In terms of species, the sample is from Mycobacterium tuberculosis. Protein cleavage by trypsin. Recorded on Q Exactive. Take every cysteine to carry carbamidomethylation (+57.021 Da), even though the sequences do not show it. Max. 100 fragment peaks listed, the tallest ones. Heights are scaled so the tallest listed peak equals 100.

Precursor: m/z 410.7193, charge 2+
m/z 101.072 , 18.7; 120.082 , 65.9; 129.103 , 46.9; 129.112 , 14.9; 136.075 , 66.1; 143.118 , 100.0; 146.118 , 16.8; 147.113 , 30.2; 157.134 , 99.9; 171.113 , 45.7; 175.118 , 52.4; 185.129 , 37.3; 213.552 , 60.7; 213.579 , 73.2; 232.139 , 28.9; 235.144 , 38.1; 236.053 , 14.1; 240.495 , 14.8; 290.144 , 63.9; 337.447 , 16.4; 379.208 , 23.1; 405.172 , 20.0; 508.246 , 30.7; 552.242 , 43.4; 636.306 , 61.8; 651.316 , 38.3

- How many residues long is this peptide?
  A total of 7 residues.

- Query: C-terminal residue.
  R (arginine).

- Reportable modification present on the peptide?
  No reportable modification.

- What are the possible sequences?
    ALQEFGR: 99%

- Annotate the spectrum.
  imm. Q at 101.07 | imm. F at 120.08 | imm. R at 129.11 | a2 at 157.13 | y1 at 175.12 | b2 at 185.13 | y2 at 232.14 | y3 at 379.21 | internal QEF at 405.17 | y4 at 508.25 | y5 at 636.31